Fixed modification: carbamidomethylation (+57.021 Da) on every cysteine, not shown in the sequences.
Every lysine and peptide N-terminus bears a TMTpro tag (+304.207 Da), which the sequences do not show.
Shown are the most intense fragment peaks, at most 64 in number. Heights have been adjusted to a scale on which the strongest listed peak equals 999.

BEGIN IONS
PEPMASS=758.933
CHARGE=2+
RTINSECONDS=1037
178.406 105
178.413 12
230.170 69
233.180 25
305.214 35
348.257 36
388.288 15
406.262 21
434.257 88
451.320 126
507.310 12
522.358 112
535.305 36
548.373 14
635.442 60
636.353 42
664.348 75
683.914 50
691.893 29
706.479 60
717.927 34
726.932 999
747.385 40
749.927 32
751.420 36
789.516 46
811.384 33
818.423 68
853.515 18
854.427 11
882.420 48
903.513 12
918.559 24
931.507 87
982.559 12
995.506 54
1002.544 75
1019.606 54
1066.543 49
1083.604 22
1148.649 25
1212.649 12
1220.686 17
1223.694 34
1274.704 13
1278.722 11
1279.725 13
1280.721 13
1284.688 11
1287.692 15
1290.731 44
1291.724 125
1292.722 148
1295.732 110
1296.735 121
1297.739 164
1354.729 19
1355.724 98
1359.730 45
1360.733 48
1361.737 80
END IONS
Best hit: ETEM(ox)ALAK
Est. probability: 0.99
Elemental formula: C53[13C]14H115N11[15N]4O21S | Intensity explained: 59% | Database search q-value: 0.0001 | From protein: Microtubule-associated protein 4 (MAP4, P27816) | Position in protein: 255-262 | Protein's organism: Homo sapiens | Measured neutral mass: 1515.851 Da
Marked peaks: 726.932 = parent-CH4SO^2+ | 451.320 = y1 | 522.358 = y2 | 434.257 = b1 | 931.507 = b6-CH4SO | 1002.544 = b7-CH4SO | 664.348 = b3 | 818.423 = b5-CH4SO | 706.479 = y4 | 635.442 = y3 | 1019.606 = y7-CH4SO | 995.506 = b6 | 1066.543 = b7 | 882.420 = b5 | 789.516 = y5-CH4SO | 636.353 = a3 | 747.385 = b4-CH4SO | 535.305 = b2 | 305.214 = whole tag | 811.384 = b4 | 749.927 = parent-H2O^2+ | 918.559 = y6-CH4SO | 1083.604 = y7 | 406.262 = a1 | 853.515 = y5 | 982.559 = y6 | 507.310 = a2 | 854.427 = a5

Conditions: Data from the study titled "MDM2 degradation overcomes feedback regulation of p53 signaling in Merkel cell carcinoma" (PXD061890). Sample source (organism): Homo sapiens. Protease for the digest: trypsin. Fragment spectra were generated by HCD and measured on Orbitrap Fusion Lumos.